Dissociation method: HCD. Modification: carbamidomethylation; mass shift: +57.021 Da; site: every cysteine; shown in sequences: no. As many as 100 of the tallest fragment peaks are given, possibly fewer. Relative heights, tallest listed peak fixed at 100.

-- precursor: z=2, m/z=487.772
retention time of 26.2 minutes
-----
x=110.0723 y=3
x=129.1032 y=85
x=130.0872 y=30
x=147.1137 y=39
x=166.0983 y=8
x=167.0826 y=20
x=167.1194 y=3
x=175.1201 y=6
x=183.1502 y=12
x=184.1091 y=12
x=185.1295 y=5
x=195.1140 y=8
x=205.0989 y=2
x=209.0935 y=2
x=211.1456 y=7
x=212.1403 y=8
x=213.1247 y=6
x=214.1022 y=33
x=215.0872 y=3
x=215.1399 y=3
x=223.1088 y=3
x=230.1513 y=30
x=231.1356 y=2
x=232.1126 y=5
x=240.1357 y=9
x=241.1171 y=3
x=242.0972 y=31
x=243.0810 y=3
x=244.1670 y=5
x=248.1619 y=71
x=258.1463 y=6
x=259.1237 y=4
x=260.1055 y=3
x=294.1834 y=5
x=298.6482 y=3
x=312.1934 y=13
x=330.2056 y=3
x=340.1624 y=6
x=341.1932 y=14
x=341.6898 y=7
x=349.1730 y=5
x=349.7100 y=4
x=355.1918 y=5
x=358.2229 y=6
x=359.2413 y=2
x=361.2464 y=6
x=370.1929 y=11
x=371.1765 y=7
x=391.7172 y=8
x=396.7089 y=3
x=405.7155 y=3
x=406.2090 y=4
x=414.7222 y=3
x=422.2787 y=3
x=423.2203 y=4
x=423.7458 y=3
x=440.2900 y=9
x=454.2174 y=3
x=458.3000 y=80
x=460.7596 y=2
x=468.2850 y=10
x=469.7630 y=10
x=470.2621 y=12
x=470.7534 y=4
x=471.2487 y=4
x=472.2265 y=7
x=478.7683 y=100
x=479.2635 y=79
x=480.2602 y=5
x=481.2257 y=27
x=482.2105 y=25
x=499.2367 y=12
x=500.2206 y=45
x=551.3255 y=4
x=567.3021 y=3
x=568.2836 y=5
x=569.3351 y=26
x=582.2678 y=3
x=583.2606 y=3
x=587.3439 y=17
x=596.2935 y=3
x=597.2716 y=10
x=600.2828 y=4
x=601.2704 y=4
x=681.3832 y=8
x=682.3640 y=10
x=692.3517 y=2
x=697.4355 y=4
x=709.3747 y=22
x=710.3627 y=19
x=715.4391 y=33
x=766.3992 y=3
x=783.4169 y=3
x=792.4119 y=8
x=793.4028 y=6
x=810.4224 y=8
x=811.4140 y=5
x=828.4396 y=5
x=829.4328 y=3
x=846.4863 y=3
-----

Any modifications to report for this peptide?
The answer is no.

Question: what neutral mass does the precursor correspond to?
The value is 973.529 Da, the product of (m/z − 1.00728) and 2.

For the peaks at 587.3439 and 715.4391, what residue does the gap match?
The separation is 128.0952, consistent with lysine (K) at residue mass 128.0950.

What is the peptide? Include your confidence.
QMKEPITK 0.99

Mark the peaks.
[(129.1032, "y1-H2O"), (130.0872, "y1-NH3"), (147.1137, "y1"), (183.1502, "PI-CO internal"), (211.1456, "PI internal"), (215.1399, "IT internal"), (230.1513, "y2-H2O"), (231.1356, "y2-NH3"), (232.1126, "a2"), (240.1357, "KE-H2O internal"), (242.0972, "b2-H2O"), (243.0810, "b2-NH3"), (248.1619, "y2"), (258.1463, "KE internal"), (259.1237, "b4++"), (260.1055, "b2"), (294.1834, "PIT-H2O internal"), (298.6482, "b5-H2O++"), (312.1934, "PIT internal"), (349.7100, "y6-NH3++"), (355.1918, "b6-H2O++"), (358.2229, "y6++"), (361.2464, "y3"), (370.1929, "b3-H2O"), (371.1765, "b3-NH3"), (405.7155, "b7-H2O++"), (406.2090, "b7-NH3++"), (414.7222, "b7++"), (423.7458, "y7++"), (440.2900, "y4-H2O"), (458.3000, "y4"), (468.2850, "KEPI internal"), (478.7683, "prec-H2O++"), (479.2635, "prec-NH3++"), (499.2367, "b4-H2O"), (500.2206, "b4-NH3"), (569.3351, "y5-H2O"), (587.3439, "y5"), (596.2935, "b5-H2O"), (597.2716, "b5-NH3"), (709.3747, "b6-H2O"), (710.3627, "b6-NH3"), (715.4391, "y6"), (810.4224, "b7-H2O"), (811.4140, "b7-NH3"), (828.4396, "b7"), (846.4863, "y7")]

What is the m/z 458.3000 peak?
The identity of the m/z 458.3000 peak is y4: the last 4 residues (PITK), charge 1+.

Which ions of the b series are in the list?
b2, b4 and b7.

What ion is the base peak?
The m/z 478.7683 peak is prec-H2O++, meaning the whole peptide after loss of water.